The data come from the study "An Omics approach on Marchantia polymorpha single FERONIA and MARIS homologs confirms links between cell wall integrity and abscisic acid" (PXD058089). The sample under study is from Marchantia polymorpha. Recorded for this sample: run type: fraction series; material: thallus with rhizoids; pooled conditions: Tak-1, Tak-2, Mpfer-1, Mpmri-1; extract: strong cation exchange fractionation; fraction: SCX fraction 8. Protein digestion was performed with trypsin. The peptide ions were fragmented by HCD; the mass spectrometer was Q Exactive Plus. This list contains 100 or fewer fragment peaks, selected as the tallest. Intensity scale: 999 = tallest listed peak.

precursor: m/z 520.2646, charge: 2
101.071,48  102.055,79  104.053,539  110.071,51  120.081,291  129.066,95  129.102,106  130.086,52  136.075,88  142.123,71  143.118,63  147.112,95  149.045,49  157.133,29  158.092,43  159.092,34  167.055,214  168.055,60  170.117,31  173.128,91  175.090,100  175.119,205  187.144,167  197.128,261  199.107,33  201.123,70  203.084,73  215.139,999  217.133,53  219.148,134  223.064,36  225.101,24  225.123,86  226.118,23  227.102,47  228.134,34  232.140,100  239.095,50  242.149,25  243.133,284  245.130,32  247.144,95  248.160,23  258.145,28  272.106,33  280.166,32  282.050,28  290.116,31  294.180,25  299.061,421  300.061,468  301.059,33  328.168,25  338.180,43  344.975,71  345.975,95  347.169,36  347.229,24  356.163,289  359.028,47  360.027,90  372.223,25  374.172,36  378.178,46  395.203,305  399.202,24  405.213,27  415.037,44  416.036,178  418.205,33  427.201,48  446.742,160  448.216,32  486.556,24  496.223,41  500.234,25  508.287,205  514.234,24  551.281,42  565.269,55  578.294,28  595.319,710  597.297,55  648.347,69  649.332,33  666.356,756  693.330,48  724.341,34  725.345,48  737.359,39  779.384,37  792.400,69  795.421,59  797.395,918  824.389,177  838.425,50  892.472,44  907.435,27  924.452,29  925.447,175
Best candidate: EIMASLGYR
Probability: 99%
Competing matches: none found
Modifications: none | Monoisotopic mass: 1038.5168 Da | Precursor error: -2.1 ppm | Matched intensity: 56% | Bonds covered: 7 of 8 | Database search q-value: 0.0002 | Precursor neutral mass: 1038.515 Da | Order not shown by the fragments: E1-I2
Peak labels:
m/z 102.055: a1
m/z 104.053: imm. M
m/z 136.075: imm. Y
m/z 158.092: y1-NH3
m/z 173.128: internal-SL-CO
m/z 175.090: internal-MA-CO
m/z 175.119: y1
m/z 201.123: internal-SL
m/z 203.084: internal-MA
m/z 215.139: a2
m/z 225.123: b2-H2O
m/z 243.133: b2
m/z 245.130: internal-IM
m/z 258.145: internal-SLG
m/z 272.106: internal-MAS-H2O
m/z 290.116: internal-MAS
m/z 338.180: y2
m/z 356.163: b3-H2O
m/z 374.172: b3
m/z 378.178: y3-NH3
m/z 395.203: y3
m/z 399.202: y7++
m/z 427.201: b4-H2O
m/z 446.742: y8-H2O++
m/z 508.287: y4
m/z 514.234: b5-H2O
m/z 578.294: y5-NH3
m/z 595.319: y5
m/z 648.347: y6-H2O
m/z 649.332: y6-NH3
m/z 666.356: y6
m/z 779.384: y7-H2O
m/z 797.395: y7
m/z 892.472: y8-H2O